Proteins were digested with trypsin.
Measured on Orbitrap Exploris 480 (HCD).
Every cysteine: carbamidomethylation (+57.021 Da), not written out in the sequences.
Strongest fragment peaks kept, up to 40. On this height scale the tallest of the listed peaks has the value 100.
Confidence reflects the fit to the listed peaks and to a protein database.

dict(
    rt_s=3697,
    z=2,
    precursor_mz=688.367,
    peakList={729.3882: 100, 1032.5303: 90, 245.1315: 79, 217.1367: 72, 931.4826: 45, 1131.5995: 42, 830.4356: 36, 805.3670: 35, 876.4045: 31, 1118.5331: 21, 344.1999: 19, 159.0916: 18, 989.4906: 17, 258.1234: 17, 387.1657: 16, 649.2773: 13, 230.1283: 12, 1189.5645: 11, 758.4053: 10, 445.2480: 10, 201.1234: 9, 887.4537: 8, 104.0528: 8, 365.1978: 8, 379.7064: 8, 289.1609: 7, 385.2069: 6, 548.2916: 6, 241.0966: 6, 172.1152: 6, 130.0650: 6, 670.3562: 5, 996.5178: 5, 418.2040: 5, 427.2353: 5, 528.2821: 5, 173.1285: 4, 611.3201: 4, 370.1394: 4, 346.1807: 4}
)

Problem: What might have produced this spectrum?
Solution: MLVTTTPTIEGGR (0.99)

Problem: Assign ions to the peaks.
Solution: 104.0528: immonium M, 173.1285: int VT-28, 201.1234: int VT, 217.1367: a2, 245.1315: b2, 289.1609: y3, 344.1999: b3, 365.1978: y7^2+, 418.2040: y4, 427.2353: b4-18, 445.2480: b4, 528.2821: b5-18, 729.3882: y7, 830.4356: y8, 931.4826: y9, 1032.5303: y10, 1131.5995: y11
Likely also present: WAELAGVSEEER (2+, m/z 688.33): 258.1234: b2, 387.1657: b3, 649.2773: y5, 805.3670: y7, 876.4045: y8, 989.4906: y9, 1118.5331: y10, 1189.5645: y11